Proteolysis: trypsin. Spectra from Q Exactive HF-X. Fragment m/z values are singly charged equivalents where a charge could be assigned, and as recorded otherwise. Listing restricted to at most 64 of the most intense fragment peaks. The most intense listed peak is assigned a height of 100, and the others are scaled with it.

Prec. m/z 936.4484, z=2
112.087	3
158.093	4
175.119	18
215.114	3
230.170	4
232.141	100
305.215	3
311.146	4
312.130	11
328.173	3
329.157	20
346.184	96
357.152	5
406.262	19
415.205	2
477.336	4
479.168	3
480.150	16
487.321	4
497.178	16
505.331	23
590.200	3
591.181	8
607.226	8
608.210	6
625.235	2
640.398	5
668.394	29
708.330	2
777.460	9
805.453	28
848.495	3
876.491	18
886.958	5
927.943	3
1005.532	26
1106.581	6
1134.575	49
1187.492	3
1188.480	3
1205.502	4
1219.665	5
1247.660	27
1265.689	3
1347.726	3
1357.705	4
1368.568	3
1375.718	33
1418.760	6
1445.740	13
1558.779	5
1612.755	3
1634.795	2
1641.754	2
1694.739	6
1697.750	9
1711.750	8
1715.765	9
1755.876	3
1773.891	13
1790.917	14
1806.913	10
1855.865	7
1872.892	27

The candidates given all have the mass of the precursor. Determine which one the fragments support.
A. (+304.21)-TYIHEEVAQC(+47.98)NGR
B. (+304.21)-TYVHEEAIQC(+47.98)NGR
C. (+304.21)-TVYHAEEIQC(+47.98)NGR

Candidate C.

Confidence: 90%
Peak assignments:
232.141 → y2
346.184 → y3
1134.575 → b7
1375.718 → b9
668.394 → b3
805.453 → b4
1247.660 → b8
1005.532 → b6
505.331 → b2
329.157 → y3-NH3
406.262 → b1
876.491 → b5
175.119 → y1
497.178 → y4
480.150 → y4-NH3
777.460 → a4
608.210 → y5-NH3
1106.581 → a7
640.398 → a3
1219.665 → a8
477.336 → a2
487.321 → b2-H2O
158.093 → y1-NH3
1357.705 → b9-H2O
1347.726 → a9
479.168 → y4-H2O
927.943 → precursor-NH3++
305.215 → cleaved tag
215.114 → y2-NH3
848.495 → a5
328.173 → y3-H2O
112.087 → R-NH3 immonium
625.235 → y5